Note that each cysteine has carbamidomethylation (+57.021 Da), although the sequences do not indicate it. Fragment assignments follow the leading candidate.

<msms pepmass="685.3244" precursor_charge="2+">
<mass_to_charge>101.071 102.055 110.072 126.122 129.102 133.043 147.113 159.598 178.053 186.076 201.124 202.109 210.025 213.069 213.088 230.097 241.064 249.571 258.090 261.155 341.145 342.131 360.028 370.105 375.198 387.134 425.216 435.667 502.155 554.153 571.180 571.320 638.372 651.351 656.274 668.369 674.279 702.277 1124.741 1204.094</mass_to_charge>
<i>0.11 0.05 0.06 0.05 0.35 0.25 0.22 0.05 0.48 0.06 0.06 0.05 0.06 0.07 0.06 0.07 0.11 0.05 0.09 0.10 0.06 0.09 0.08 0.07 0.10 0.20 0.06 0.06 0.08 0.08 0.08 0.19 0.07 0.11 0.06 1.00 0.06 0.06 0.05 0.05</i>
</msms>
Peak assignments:
- y1 +K, 147.113
- y2 +N, 261.155
- y3 +N, 375.198
- y5 +PV, 571.320
- y6 +P, 668.369
- b2 +CP, 258.090
- b3 +E, 387.134
- b4 +D, 502.155
- b6 +SL, 702.277
- y1-H2O, 129.102
- y6-NH3, 651.351
- b5-H2O, 571.180
- a1, 133.043
- a2, 230.097
- a6, 674.279
- int. SL, 201.124
- int. PED, 342.131
- int. PVNN, 425.216
- imm(E), 102.055
Leading candidate: CPEDSLPPVNNK
Confidence in the match: very strong, 99%
Next best: none
Calculated mass: 1368.6344 Da
Backbone bonds with an ion: 8 of 11
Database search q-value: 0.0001
From protein: Isoform 3 of Chordin-like protein 1 (CHRDL1, Q9BU40-4)
Position in protein: 99-110
Precursor neutral mass: 1368.634 Da

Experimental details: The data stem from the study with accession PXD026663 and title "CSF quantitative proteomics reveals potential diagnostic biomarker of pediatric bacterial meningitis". The biological material was derived from Homo sapiens. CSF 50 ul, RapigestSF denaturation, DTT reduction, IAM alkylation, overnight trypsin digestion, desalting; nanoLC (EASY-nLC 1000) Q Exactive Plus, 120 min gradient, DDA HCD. Sample details: material: cerebrospinal fluid. Proteins were digested with trypsin. Fragments with a clear isotope pattern were recalculated as singly charged ions.